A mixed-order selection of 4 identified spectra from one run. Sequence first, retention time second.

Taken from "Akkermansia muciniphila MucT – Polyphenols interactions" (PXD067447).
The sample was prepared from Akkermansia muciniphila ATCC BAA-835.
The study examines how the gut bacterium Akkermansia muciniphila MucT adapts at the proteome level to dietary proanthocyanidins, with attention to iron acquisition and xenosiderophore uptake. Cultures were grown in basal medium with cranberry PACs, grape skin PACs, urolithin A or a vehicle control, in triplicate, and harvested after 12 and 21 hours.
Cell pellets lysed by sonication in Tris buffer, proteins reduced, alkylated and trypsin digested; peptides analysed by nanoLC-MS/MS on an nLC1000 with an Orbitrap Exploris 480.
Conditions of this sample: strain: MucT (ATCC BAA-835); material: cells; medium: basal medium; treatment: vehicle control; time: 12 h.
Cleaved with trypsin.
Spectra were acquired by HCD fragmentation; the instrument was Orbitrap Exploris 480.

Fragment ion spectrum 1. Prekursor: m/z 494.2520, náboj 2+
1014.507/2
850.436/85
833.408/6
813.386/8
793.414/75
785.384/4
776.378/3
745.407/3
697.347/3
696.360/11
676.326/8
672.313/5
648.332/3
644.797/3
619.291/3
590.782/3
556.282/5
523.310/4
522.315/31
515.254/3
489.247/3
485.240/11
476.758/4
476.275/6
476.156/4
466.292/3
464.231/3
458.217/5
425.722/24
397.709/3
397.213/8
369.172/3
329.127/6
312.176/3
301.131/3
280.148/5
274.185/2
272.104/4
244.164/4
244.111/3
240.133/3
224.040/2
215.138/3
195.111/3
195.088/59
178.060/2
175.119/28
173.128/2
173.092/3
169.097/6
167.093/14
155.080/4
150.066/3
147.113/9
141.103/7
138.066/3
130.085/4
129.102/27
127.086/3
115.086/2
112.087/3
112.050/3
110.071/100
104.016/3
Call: HGPC[Propionamide]PLHR
How sure: 90%
Not ruled out: none in contention
Fragment assignments:
y_1 175.119
y_2 312.176
y_4 522.315
y_5 696.360
y_6 793.414
y_6^2 397.213
y_7 850.436
y_7^2 425.722
b_2 195.088
b_6 676.326
b_7 813.386
y_7-17 833.408
a_2 167.093
a_6 648.332
a_7 785.384
parent-18^2 485.240
internal GP-28 127.086
internal GP 155.080
internal PC[Propionamide]-28 244.111
internal PC[Propionamide] 272.104
internal GPC[Propionamide] 329.127
immonium H 110.071
immonium R-17 112.087
Recorded at 7.9 min

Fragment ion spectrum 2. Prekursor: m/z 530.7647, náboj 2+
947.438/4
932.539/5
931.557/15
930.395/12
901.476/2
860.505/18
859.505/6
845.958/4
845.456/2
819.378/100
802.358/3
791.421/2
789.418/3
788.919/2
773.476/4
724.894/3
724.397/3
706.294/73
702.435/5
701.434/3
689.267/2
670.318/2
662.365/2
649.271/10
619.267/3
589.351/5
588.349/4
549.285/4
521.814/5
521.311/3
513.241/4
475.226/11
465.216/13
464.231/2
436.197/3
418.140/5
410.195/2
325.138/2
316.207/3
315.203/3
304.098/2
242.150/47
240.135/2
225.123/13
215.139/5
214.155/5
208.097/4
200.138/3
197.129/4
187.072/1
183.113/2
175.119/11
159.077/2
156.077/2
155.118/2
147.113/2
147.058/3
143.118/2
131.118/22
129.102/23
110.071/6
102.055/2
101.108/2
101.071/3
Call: LQIGC[Propionamide]GNER
How sure: 90%
Not ruled out: none in contention
Fragment assignments:
y_1 175.119
y_4 475.226
y_5 649.271
y_5^2 325.138
y_6 706.294
y_7 819.378
y_7^2 410.195
y_8 947.438
b_2 242.150
y_6-17 689.267
y_7-17 802.358
y_8-18^2 465.216
b_2-17 225.123
a_2 214.155
immonium Q 101.071
immonium E 102.055
Recorded at 14.5 min

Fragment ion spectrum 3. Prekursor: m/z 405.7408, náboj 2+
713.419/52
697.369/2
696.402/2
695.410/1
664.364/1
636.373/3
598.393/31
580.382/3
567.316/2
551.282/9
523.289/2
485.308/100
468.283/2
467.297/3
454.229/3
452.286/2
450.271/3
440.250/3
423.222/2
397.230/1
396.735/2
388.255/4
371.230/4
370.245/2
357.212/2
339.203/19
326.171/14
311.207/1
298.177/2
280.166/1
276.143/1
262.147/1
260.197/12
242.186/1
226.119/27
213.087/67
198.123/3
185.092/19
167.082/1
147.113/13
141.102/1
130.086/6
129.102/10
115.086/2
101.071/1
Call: PDIPQLK
How sure: 99%
Not ruled out: none in contention
Fragment assignments:
y_1 147.113
y_2 260.197
y_3 388.255
y_4 485.308
y_5 598.393
y_6 713.419
y_6^2 357.212
b_2 213.087
b_3 326.171
b_4 423.222
b_5 551.282
b_6 664.364
y_1-18 129.102
y_1-17 130.086
y_2-18 242.186
y_3-18 370.245
y_3-17 371.230
y_4-18 467.297
y_4-17 468.283
y_6-18 695.410
a_2 185.092
a_3 298.177
a_5 523.289
a_6 636.373
parent-18^2 396.735
parent-17^2 397.230
internal PQ-28 198.123
internal PQ 226.119
internal IPQ 339.203
internal IPQL 452.286
internal DIPQ 454.229
immonium Q 101.071
Recorded at 35.5 min

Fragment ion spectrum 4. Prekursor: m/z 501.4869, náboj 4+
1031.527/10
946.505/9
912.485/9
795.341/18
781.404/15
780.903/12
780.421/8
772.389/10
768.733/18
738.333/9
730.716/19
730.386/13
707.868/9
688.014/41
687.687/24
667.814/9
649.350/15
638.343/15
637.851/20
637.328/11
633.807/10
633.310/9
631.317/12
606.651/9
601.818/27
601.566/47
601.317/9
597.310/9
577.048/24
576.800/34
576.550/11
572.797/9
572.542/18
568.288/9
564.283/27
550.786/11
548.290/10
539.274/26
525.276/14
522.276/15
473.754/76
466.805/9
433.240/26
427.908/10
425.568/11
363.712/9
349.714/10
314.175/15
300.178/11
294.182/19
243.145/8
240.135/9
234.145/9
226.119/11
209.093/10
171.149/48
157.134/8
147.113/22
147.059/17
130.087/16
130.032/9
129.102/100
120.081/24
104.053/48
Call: HRPHVVYGMMGC[Propionamide]MAQSK
How sure: 90%
Not ruled out: none in contention
Fragment assignments:
y_1 147.113
y_2 234.145
y_4 433.240
y_5 564.283
y_6 738.333
y_7 795.341
b_5^2 314.175
b_6^2 363.712
b_8 946.505
b_8^2 473.754
b_9^2 539.274
b_11^2 633.310
y_1-18 129.102
y_1-17 130.087
immonium M 104.053
b_11^2 13C 633.807
Recorded at 17.9 min